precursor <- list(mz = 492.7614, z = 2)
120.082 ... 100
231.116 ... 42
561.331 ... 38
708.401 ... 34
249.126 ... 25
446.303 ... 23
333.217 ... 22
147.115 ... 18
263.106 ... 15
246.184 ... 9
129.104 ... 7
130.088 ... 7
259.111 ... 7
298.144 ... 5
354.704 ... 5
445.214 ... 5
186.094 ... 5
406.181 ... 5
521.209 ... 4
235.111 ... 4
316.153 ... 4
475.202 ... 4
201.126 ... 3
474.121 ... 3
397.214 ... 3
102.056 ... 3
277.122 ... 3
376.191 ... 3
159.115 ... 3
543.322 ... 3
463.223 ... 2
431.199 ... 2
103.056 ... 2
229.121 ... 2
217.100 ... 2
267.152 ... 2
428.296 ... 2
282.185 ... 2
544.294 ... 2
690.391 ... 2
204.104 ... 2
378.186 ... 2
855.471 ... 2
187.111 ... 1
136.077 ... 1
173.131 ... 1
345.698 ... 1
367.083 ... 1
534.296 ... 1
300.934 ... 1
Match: EFFDLSVK (confident)
Calculated monoisotopic mass: 983.4964 Da; Backbone bonds with an ion: 7 of 7; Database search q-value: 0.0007; Neutral mass: 983.508 Da
Explained peaks:
Imm-F	120.08
y5	561.33
y6	708.40
a2	249.13
y4	446.30
y3	333.22
y1	147.12
int. FD	263.11
y2	246.18
y1-H2O	129.10
y1-NH3	130.09
b2-H2O	259.11
int. DLS-H2O	298.14
y6^2	354.70
b3-H2O	406.18
b4-H2O	521.21
int. FD-CO	235.11
int. DLS	316.15
int. LS	201.13
a1	102.06
b2	277.12
int. FDL	376.19
int. SV-CO	159.12
y5-H2O	543.32
int. FDLS	463.22
int. DL	229.12
y4-H2O	428.30
y6-H2O	690.39
y7	855.47
int. SV	187.11
int. LS-CO	173.13
y6-H2O^2	345.70

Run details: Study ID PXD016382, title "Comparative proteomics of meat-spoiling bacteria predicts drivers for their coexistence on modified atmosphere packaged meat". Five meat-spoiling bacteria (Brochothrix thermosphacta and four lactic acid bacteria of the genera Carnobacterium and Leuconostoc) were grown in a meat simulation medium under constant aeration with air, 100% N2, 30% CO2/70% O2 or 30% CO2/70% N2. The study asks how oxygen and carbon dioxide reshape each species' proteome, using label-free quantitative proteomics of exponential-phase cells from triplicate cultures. Recorded for this sample: material: bacterial cells; medium: meat simulation medium; time: exponential growth phase. Cleavage enzyme: trypsin. Which instrument and fragmentation? Q Exactive HF-X and HCD.